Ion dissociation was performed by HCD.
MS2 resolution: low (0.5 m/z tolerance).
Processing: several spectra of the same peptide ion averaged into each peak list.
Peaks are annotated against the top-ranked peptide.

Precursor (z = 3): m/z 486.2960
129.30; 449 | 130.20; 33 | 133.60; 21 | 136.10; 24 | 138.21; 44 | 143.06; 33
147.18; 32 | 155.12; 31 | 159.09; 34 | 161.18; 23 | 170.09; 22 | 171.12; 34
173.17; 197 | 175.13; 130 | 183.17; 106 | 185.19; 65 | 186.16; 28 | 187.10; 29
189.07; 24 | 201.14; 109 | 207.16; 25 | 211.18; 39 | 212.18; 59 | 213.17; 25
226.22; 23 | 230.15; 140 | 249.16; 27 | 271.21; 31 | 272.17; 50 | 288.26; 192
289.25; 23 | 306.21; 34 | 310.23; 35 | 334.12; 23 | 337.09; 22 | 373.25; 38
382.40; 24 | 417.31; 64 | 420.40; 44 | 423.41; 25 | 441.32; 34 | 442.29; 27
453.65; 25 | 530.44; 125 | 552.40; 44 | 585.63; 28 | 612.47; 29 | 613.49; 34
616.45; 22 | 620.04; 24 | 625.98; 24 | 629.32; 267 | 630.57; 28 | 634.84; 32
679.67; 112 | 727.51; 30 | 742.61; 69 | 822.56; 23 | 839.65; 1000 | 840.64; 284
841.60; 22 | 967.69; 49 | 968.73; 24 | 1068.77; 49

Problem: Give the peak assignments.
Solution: 175.13 y1, 417.31 y3, 530.44 y4, 742.61 y6, 839.65 y7, 420.40 y7(2+), 967.69 y8, 1068.77 y9, 679.67 y12(2+), 201.14 b2, 612.47 y5-NH3, 183.17 b2-H2O, 173.17 a2, 288.26 y2 or b3, 629.32 y5 or y11(2+), 840.64 y7 13C, 968.73 y8 13C

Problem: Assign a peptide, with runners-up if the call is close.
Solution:
1) VTSTTKPIVLEIR	99%